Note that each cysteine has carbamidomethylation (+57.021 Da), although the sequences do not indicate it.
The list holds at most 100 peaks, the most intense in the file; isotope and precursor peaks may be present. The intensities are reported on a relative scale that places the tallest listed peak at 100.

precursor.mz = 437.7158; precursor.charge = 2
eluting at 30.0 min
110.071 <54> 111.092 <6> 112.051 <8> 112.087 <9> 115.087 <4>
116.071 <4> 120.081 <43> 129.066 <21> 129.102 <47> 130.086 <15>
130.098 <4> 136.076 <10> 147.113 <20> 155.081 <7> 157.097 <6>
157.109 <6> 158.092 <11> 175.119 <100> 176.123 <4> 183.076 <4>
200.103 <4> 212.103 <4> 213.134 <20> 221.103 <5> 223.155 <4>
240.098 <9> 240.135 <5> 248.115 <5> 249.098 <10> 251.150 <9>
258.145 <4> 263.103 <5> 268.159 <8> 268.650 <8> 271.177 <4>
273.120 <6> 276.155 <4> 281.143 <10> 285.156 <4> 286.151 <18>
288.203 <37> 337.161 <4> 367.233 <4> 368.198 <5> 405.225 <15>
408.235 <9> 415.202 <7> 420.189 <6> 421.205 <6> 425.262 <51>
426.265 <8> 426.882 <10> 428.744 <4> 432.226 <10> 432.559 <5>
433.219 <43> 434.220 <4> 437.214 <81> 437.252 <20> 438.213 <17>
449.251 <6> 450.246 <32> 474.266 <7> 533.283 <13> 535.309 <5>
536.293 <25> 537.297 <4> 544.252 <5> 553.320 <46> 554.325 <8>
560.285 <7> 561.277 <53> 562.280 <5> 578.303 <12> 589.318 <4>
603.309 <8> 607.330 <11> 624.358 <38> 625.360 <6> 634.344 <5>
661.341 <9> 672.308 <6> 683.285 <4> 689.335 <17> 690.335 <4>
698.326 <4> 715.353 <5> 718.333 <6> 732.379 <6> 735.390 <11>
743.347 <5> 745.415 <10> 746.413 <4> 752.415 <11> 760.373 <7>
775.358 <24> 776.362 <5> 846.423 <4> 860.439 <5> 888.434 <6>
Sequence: VGDETTPR
Confidence: secure
Not ruled out: none in contention
PTMs: none; Chemical formula: C35H59N11O15; Theoretical neutral mass: 873.4192 Da; Precursor error: -2.5 ppm; Matched intensity: 18%; Cleavages seen: 5 of 7; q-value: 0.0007; Observed mass: 873.417 Da; Order not fixed by the main ion series: T5-P7
Ion assignments:
112.087: immonium R-NH3
129.102: a2
157.097: b2
157.109: y1-H2O
158.092: y1-NH3
175.119: y1
176.123: y1 13C
474.266: y4
603.309: y5
718.333: y6
775.358: y7
776.362: y7 13C

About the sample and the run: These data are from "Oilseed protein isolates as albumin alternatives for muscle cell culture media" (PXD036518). The sample: organism: Brassica napus; material: rapeseed protein isolate; extract: alkaline extraction, acid precipitation, soluble at pH 7.2, ultrafiltration 3 kDa. The protease here was trypsin. Instrument and fragmentation method: Orbitrap Exploris 480, HCD.